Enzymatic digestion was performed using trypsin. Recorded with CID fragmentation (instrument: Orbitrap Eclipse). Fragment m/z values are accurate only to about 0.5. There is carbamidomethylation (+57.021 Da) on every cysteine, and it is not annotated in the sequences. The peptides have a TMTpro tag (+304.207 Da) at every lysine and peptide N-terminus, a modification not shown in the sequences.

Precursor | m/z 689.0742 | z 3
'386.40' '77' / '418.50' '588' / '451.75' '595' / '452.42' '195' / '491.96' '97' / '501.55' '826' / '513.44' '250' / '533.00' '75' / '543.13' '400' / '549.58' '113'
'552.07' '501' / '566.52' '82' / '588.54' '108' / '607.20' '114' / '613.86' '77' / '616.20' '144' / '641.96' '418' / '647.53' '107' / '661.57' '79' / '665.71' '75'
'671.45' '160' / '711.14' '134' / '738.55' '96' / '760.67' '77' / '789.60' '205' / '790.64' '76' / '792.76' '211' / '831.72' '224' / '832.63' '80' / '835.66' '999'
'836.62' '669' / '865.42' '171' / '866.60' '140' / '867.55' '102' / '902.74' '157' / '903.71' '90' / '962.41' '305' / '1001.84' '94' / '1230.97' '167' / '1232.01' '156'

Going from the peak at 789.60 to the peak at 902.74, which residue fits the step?
Peak-to-peak difference 113.14; matches leucine or isoleucine (L/I), residue mass 113.08.

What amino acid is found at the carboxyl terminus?
The residue is arginine (R).

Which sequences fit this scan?
#1 IAVSNIVTQPPQPGAIR - 0.99

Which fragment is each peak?
y5 = 513.44; y7 = 738.55; y8 = 835.66; y10(2+) = 533.00; b3 = 588.54; b5 = 789.60; b6 = 902.74; b7 = 1001.84; b7(2+) = 501.55; b8(2+) = 552.07; b9 = 1230.97; b9(2+) = 616.20; b8-H2O(2+) = 543.13; b9-H2O(2+) = 607.20; b1 or y8(2+) = 418.50; b5 isotope = 790.64; y8 isotope = 836.62; b6 isotope = 903.71; b9 isotope = 1232.01

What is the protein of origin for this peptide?
Trafficking protein particle complex subunit 8 (TRAPPC8, Q9Y2L5), residues 70 to 86.

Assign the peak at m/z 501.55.
The peak at m/z 501.55 is b7(2+): the first 7 residues (IAVSNIV), charge 2+.

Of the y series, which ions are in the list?
y5, y7, y8 and y10.